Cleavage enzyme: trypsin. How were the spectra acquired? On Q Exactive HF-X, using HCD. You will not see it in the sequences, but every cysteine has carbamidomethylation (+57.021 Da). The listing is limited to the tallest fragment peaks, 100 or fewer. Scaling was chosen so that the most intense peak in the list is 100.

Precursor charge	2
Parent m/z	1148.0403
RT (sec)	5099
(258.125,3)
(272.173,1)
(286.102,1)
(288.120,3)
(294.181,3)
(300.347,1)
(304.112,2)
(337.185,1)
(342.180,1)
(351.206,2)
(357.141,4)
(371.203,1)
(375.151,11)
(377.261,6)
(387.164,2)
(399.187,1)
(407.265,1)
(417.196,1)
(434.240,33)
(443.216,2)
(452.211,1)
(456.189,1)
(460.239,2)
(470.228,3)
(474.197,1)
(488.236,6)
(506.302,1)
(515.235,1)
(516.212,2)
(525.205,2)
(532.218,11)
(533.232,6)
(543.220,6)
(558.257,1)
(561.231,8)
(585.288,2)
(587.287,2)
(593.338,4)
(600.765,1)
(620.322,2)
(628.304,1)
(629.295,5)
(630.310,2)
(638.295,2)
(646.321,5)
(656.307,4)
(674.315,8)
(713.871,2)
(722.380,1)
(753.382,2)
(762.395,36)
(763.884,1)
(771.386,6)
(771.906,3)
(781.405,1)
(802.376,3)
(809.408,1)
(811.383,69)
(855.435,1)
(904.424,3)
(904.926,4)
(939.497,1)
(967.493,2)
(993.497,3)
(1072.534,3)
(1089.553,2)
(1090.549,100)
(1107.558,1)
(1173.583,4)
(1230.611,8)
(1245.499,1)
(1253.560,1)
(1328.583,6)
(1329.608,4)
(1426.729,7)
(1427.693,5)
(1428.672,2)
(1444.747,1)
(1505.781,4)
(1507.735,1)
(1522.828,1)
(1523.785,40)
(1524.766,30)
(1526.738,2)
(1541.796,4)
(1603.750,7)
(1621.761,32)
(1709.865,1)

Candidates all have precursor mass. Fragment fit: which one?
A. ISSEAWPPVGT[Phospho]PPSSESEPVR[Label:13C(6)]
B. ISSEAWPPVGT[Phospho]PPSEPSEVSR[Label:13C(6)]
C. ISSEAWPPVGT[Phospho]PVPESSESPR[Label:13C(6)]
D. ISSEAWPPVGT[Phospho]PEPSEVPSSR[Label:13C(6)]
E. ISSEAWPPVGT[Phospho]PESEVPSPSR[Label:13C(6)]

Option: A; peptide: ISSEAWPPVGT[Phospho]PPSSESEPVR[Label:13C(6)].

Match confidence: very high, 99%
Annotation: AW internal (258.125), SSE-H2O internal (286.102), SEA internal (288.120), PPV internal (294.181), SSE internal (304.112), PPVG internal (351.206), SSEA internal (375.151), y3 (377.261), EAW internal (387.164), b4-H2O (399.187), b4 (417.196), a5 (460.239), b5-H2O (470.228), SEAW internal (474.197), b5 (488.236), y4 (506.302), PPVGT[Phospho] internal (532.218), y5 (593.338), a6 (646.321), b6-H2O (656.307), b6 (674.315), y14-H3PO4^2 (713.871), y6 (722.380), y15-H3PO4^2 (762.395), y15-H2O^2 (802.376), y7 (809.408), y15^2 (811.383), y16-H3PO4^2 (855.435), y16^2 (904.424), y16^2 M+1 (904.926), a9 (939.497), b9 (967.493), y9 (993.497), y10-H2O (1072.534), y10 (1090.549), b11-H3PO4 (1107.558), y11-H3PO4 (1173.583), y12-H3PO4 (1230.611), y11-H2O (1253.560), y12 (1328.583), y14-H3PO4 (1426.729), y15-H3PO4 (1523.785), y15-H2O (1603.750), y15 (1621.761), y16-H3PO4 (1709.865)